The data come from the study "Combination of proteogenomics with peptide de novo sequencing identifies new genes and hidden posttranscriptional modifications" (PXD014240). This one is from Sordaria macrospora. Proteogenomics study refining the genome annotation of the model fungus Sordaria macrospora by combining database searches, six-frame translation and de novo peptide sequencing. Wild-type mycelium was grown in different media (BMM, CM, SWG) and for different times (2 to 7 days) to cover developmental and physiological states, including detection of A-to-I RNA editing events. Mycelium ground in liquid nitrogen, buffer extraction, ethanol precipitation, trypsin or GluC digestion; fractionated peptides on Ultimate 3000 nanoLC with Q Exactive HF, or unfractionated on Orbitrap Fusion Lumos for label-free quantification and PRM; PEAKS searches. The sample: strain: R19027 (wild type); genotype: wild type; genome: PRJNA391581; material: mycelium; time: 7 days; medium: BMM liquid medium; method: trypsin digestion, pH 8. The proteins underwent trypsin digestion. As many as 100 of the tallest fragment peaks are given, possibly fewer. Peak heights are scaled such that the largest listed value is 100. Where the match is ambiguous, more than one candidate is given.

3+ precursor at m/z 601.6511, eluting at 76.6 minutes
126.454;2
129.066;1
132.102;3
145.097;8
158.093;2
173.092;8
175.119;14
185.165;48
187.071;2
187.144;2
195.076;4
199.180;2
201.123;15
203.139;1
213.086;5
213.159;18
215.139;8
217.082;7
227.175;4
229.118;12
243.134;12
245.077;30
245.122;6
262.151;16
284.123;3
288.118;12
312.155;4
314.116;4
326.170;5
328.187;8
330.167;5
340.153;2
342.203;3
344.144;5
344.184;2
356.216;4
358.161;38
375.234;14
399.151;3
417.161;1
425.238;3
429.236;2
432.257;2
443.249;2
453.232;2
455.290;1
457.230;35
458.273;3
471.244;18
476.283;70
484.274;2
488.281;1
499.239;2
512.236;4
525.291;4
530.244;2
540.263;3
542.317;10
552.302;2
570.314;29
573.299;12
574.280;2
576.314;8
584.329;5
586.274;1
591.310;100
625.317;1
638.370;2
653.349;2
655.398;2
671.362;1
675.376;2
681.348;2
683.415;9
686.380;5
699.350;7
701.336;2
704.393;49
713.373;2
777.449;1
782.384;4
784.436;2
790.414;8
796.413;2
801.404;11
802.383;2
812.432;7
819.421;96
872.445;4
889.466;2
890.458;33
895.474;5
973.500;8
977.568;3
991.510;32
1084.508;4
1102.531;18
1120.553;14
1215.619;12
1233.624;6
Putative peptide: VIDEILETADLDTISR
Estimated confidence: high, 99%
Alternative assignments: none close
Modifications: none
Chemical formula: C77H131N19O30
Share of listed intensity explained: 86%
Bonds covered: 14 of 15
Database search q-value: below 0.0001
Source protein: DM2 domain-containing protein (SMACR_03646, A0A8S9A098)
Observed mass: 1801.931 Da
Order not shown by the fragments: V1-I2
Fragment annotation: y1 = 175.119; y2 = 262.151; y3 = 375.234; y4 = 476.283; y5 = 591.310; y6 = 704.393; y7 = 819.421; y8 = 890.458; y9 = 991.510; y10 = 1120.553; y11 = 1233.624; b2 = 213.159; b3 = 328.187; b4 = 457.230; b5 = 570.314; y1-17 = 158.093; y2-17 = 245.122; y4-18 = 458.273; y5-18 = 573.299; y5-17 = 574.280; y6-18 = 686.380; y6-17(2+) = 344.184; y7-18 = 801.404; y8-18 = 872.445; y9-18 = 973.500; y10-18 = 1102.531; y11-18 = 1215.619; b5-18 = 552.302; b8-18 = 895.474; a2 = 185.165; a4 = 429.236; a5 = 542.317; internal TA-28 = 145.097; internal TA = 173.092; internal AD = 187.071; internal TI-28 = 187.144; internal IL-28 = 199.180; internal IS = 201.123; internal TI = 215.139; internal DT = 217.082; internal IL = 227.175; internal ID = 229.118; internal EI = 243.134; internal DE = 245.077; internal TAD = 288.118; internal LDT-18 = 312.155; internal LDT = 330.167; internal IDE-18 = 340.153; internal DLD = 344.144; internal EIL = 356.216; internal IDE = 358.161; internal ETAD = 417.161; internal LDTI = 443.249; internal IDEI = 471.244